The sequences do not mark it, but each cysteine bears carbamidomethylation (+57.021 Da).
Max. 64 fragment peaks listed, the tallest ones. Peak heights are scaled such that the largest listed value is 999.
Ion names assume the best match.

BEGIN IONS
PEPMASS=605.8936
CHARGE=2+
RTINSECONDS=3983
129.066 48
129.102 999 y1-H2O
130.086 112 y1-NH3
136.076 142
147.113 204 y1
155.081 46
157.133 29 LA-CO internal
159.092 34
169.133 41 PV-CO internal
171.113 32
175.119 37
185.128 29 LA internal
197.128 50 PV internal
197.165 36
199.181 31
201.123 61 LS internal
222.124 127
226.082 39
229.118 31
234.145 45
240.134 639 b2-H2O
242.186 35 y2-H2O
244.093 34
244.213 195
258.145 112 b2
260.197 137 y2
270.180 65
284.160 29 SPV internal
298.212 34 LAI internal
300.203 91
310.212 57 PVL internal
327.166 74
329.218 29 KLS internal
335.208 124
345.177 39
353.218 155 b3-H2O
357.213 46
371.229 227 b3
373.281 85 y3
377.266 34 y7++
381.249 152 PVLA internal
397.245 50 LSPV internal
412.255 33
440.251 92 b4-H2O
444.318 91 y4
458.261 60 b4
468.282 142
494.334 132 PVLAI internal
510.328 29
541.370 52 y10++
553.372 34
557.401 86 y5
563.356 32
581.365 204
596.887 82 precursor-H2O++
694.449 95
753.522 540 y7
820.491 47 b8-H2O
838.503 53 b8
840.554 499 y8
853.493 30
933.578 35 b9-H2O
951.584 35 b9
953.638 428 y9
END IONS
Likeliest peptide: EKLSPVLAILK, near certain
PTMs: none
Molecular formula: C57H103N13O15
Mass error: +2.5 ppm
Matched intensity: 74%
Bonds covered: 9 of 10
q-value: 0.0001
Observed mass: 1209.773 Da
Order not fixed by the main ion series: P5-V6

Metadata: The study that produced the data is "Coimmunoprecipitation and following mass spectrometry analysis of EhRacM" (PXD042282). Sample from Entamoeba histolytica HM-1:IMSS. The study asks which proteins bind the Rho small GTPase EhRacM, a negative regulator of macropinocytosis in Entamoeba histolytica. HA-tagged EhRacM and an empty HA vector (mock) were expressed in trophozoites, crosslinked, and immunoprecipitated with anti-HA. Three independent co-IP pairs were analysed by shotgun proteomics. Sample conditions: strain: HM-1:IMSS; material: trophozoites; genotype: empty vector (pEhEx-HA mock); treatment: DSP crosslinking; medium: BIS medium; extract: anti-HA co-immunoprecipitation eluate. Proteins were digested with trypsin. Measurements were performed with Orbitrap Fusion Lumos as the instrument.